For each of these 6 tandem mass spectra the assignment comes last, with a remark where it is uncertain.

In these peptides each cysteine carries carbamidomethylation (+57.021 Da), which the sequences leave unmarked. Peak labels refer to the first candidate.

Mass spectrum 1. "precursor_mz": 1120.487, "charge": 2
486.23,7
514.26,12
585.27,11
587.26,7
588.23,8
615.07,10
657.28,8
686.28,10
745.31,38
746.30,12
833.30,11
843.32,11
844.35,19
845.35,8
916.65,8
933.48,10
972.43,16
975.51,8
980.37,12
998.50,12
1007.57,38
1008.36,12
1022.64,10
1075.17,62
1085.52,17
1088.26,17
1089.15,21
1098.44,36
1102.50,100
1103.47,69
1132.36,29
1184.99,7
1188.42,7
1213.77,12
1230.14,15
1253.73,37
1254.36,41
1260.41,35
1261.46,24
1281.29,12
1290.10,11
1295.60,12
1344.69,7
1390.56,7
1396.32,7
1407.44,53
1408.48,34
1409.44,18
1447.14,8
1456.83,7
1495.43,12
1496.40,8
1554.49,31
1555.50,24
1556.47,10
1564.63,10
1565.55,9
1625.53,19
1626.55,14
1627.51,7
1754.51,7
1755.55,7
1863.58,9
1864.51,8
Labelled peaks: {"y(4)": 514.26, "y(5) +A": 585.27, "y(6) +C": 745.31, "y(7) +V": 844.35, "y(8) +Q": 972.43, "y(9) +C": 1132.36, "y(10) +Q": 1260.41, "y(11) +F": 1407.44, "y(12) +F": 1554.49, "y(13) +A": 1625.53, "y(14) +E": 1754.51, "y(16)^2 +MQ": 1007.57, "b(4)": 486.23, "b(5) +E": 615.07, "b(6) +A": 686.28, "b(7) +F": 833.30, "b(8) +F": 980.37, "b(11) +QCQ": 1396.32, "b(12) +V": 1495.43, "b(15) +CAH": 1863.58, "y(11)-NH3": 1390.56, "y(16)-H2O^2": 998.50, "a(5)": 587.26, "y(6) iso1": 746.30, "y(7) iso1": 845.35, "y(10) iso1": 1261.46, "y(11) iso1": 1408.48, "b(12) iso1": 1496.40, "y(12) iso1": 1555.50, "y(13) iso1": 1626.55, "y(14) iso1": 1755.55, "b(15) iso1": 1864.51}
Hits: {"PEMQEAFFQCQVCAHTTR": 0.99}
Chemical formula: C94H142N28O30S3
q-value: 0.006
From protein: DNA replication licensing factor MCM4 (MCM4, P33991)
Taxon: Homo sapiens

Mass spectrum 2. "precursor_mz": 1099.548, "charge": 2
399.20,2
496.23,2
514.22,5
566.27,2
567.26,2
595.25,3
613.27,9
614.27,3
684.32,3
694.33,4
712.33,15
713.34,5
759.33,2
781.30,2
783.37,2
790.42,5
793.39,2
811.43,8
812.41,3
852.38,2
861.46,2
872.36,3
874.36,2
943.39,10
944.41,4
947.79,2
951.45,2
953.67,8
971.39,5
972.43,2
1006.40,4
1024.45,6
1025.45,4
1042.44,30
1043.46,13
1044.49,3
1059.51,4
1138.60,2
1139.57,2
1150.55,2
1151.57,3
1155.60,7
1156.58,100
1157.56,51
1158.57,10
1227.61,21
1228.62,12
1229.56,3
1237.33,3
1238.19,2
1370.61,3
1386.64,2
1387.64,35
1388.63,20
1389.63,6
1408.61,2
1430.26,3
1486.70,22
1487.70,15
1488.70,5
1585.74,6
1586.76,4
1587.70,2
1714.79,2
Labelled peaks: {"y(3) +FAR[Label:13C(6)]": 399.20, "y(4) +D": 514.22, "y(6) +YI": 790.42, "y(7) +A": 861.46, "y(9) +PT": 1059.51, "y(10) +P": 1156.58, "y(11) +A": 1227.61, "y(12) +C": 1387.64, "y(13) +V": 1486.70, "y(14) +V": 1585.74, "b(6)": 613.27, "b(7) +V": 712.33, "b(8) +V": 811.43, "b(9) +C": 971.39, "b(10) +A": 1042.44, "b(14)": 1408.61, "y(4)-H2O": 496.23, "y(10)-H2O": 1138.60, "y(12)-NH3": 1370.61, "b(6)-H2O": 595.25, "b(10)-H2O": 1024.45, "a(7)": 684.32, "a(9)": 943.39, "b(7) iso1": 713.34, "b(8) iso1": 812.41, "b(9) iso1": 972.43, "b(10) iso1": 1043.46, "y(10) iso1": 1157.56, "y(11) iso1": 1228.62, "y(12) iso1": 1388.63, "y(13) iso1": 1487.70, "y(14) iso1": 1586.76}
Hits: {"VPADTEVVCAPPTAYIDFAR[Label:13C(6)]": 0.99}
Chemical formula: C92[13C]6H150N24O31S
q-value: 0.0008
From protein: Triosephosphate isomerase (TPI1, P60174)
Taxon: Homo sapiens

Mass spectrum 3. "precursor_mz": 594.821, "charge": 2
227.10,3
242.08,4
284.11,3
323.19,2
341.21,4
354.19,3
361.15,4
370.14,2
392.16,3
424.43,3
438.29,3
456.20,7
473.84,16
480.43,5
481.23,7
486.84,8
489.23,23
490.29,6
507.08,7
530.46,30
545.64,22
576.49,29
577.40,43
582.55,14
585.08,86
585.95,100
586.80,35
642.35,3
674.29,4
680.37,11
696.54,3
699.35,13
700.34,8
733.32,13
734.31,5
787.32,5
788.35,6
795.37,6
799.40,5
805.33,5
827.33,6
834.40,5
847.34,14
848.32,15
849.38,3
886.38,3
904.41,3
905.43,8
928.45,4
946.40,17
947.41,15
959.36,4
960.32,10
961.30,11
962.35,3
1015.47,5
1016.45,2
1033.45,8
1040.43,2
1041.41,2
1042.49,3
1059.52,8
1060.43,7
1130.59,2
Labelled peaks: {"y(2) +WR": 361.15, "y(3) +K": 489.23, "y(5) +ED": 733.32, "y(6) +N[Deamidated]": 848.32, "y(7) +V": 947.41, "y(8)^2 +L": 530.46, "b(2) +KL": 242.08, "b(3) +V": 341.21, "b(4) +N[Deamidated]": 456.20, "b(6) +ED": 700.34, "y(8)-H2O": 1042.49, "b(3)-H2O": 323.19, "b(4)-H2O": 438.29, "precursor-H2O^2": 585.95, "y(3) iso1": 490.29, "y(5) iso1": 734.31, "y(6) iso1": 849.38}
Hits: {"KLVN[Deamidated]EDKWR": 0.90, "KLVNEDKWR selected as M+1": 0.05}
Chemical formula: C53H85N15O16
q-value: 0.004
From protein: Interferon-induced GTP-binding protein Mx1 (MX1, P20591)
Taxon: Homo sapiens

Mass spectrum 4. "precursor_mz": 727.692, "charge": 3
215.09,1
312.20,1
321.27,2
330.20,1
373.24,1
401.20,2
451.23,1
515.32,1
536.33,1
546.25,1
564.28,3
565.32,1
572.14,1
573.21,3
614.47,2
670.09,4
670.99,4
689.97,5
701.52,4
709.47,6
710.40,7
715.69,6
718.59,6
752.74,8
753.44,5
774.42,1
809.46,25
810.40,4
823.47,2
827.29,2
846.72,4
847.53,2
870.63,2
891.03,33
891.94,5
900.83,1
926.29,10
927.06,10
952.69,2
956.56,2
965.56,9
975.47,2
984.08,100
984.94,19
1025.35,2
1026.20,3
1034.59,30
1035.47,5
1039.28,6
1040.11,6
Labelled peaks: {"y(2) +K[Label:13C(6)15N(2)]R[Label:13C(6)15N(4)]": 321.27, "y(11)^2": 752.74, "y(12)^2 +L": 809.46, "y(13)^2 +Y": 891.03, "y(14)^2 +A": 926.29, "y(15)^2 +D": 984.08, "y(16)^2 +T": 1034.59, "b(4)": 401.20, "b(5) +Y": 564.28, "b(5) iso1": 565.32}
Hits: {"ITDAYLDQYLWYEADK[Label:13C(6)15N(2)]R[Label:13C(6)15N(4)]": 0.90}
Chemical formula: C88[13C]12H143N17[15N]6O31
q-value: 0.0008
From protein: Pre-mRNA-processing-splicing factor 8 (PRPF8, Q6P2Q9)
Taxon: Homo sapiens

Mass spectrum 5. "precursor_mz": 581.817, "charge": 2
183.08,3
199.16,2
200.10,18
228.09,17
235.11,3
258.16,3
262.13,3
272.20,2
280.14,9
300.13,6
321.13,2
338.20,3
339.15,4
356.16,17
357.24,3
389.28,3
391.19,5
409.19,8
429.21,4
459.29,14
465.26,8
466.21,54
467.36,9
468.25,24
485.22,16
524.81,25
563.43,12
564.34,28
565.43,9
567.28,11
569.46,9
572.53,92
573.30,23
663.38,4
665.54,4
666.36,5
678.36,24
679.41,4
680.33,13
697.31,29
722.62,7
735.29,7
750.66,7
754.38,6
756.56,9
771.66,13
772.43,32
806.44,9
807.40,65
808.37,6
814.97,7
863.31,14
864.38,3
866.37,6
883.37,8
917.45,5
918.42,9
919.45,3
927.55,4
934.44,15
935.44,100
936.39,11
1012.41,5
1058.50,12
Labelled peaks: {"y(2) +EK[Label:2H(4)]": 280.14, "y(3) +E": 409.19, "y(4) +G": 466.21, "y(6) +VL": 678.36, "y(7) +E": 807.40, "y(8) +Q": 935.44, "y(9)^2 +L": 524.81, "b(2) +NL": 228.09, "b(3) +Q": 356.16, "b(4) +E": 485.22, "b(6) +VL": 697.31, "b(7) +G": 754.38, "b(8) +E": 883.37, "b(9) +E": 1012.41, "y(2)-H2O": 262.13, "y(3)-H2O": 391.19, "y(8)-H2O": 917.45, "y(8)-NH3": 918.42, "y(8)-H2O^2": 459.29, "b(3)-H2O": 338.20, "b(3)-NH3": 339.15, "b(5)-NH3": 567.28, "b(6)-NH3": 680.33, "b(8)-NH3": 866.37, "a(2)": 200.10, "b(4)-NH3 or y(8)^2": 468.25, "precursor-H2O^2": 572.53, "b(3) iso1": 357.24, "y(4) iso1": 467.36, "y(7) iso1": 808.37, "y(8)-NH3 iso1": 919.45, "y(8) iso1": 936.39}
Hits: {"NLQEVLGEEK[Label:2H(4)]": 0.99}
Chemical formula: C49H79[2H]4N13O19
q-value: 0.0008
From protein: Tyrosine--tRNA ligase, cytoplasmic (YARS1, P54577)
Taxon: Homo sapiens

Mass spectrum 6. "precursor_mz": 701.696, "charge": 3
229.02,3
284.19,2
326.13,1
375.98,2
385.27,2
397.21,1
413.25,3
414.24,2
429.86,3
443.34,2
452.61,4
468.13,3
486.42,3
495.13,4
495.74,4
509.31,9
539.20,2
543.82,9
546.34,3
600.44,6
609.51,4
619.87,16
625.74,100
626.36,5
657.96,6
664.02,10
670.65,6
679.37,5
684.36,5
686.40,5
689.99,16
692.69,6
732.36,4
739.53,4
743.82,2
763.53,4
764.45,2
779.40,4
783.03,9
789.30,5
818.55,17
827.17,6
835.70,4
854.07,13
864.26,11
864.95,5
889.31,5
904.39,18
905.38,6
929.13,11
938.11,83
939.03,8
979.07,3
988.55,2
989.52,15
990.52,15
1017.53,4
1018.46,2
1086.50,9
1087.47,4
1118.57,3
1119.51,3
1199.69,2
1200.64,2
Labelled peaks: {"y(5)": 546.34, "y(7) +DA": 732.36, "y(8) +G": 789.30, "y(13)^2": 670.65, "y(18)^2": 889.31, "y(19)^3 +P": 625.74, "y(20)^3 +D": 664.02, "b(14)^2": 686.40, "b(16)^2 +DA": 779.40, "b(20)^2": 979.07}
Hits: {"[Carbamyl]-ADPAAASHPLLLNGDATVAQK": 0.35}

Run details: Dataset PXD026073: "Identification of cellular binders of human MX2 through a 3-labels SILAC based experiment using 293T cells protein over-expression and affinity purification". The material is from Homo sapiens. Protease for the digest: trypsin. Note that the instrument was LTQ Orbitrap Velos. Fragment tolerance: 0.5 m/z.